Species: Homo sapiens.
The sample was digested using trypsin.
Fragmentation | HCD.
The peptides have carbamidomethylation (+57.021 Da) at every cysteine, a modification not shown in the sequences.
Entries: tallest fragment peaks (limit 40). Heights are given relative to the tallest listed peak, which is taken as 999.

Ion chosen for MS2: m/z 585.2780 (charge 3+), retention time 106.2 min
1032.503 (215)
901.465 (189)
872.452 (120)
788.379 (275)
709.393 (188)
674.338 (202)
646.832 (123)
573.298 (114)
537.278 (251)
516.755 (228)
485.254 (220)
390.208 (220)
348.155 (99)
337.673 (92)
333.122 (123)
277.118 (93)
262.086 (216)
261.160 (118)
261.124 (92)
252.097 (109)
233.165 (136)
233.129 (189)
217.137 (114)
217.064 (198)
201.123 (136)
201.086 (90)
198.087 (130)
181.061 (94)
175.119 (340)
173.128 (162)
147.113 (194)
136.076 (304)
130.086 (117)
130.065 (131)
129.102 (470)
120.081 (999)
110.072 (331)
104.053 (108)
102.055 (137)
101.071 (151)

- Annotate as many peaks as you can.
  101.071 is imm. Q; 102.055 is imm. E; 104.053 is imm. M; 110.072 is imm. H; 120.081 is imm. F; 175.119 is y1; 198.087 is b2-CH4SO; 201.086 is internal AE; 233.165 is internal FI-CO; 261.160 is internal FI; 262.086 is b2; 277.118 is internal EF; 333.122 is b3; 337.673 is y5²⁺; 348.155 is internal AEF; 390.208 is y3; 516.755 is y8²⁺; 537.278 is y4; 573.298 is y9²⁺; 646.832 is y10²⁺; 674.338 is y5; 788.379 is y6; 901.465 is y7; 1032.503 is y8

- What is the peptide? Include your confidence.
    M(ox)NAEFIMLNHFSQR - 0.99

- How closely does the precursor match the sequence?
  Since the calculated m/z is 585.2765, the error works out to +2.6 ppm.